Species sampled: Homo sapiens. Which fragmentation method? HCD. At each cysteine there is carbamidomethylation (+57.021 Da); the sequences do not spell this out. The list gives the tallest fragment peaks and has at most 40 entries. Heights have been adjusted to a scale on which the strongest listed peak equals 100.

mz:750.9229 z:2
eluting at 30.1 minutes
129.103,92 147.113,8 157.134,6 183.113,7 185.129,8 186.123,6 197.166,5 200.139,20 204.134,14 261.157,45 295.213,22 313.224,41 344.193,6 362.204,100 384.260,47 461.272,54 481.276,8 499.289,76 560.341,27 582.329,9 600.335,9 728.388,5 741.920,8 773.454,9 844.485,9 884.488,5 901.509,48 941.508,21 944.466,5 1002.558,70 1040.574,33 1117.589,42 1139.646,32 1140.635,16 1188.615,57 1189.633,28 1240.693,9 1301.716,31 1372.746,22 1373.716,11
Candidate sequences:
* KAIADTGANVVVTGGK (99%)
Precursor error: +0.3 ppm
Explained intensity: 94%
Cleavages seen: 14 of 15
Precursor neutral mass: 1499.831 Da
Stretches of unproven order: N9-V10
Fragment ions: y1-18 = 129.10; y1 = 147.11; int. AI-28 = 157.13; b2-17 = 183.11; int. AI = 185.13; y2-18 = 186.12; b2 = 200.14; y2 = 204.13; y3 = 261.16; b3-18 = 295.21; b3 = 313.22; y4-18 = 344.19; y4 = 362.20; b4 = 384.26; y5 = 461.27; b5-18 = 481.28; b5 = 499.29; y6 = 560.34; b6-18 = 582.33; b6 = 600.34; b8 = 728.39; prec-18^2+ = 741.92; y8 = 773.45; y9 = 844.49; y10-17 = 884.49; y10 = 901.51; b10 = 941.51; y11 = 1002.56; b11 = 1040.57; y12 = 1117.59; b12 = 1139.65; y13 = 1188.62; b13 = 1240.69; y14 = 1301.72; y15 = 1372.75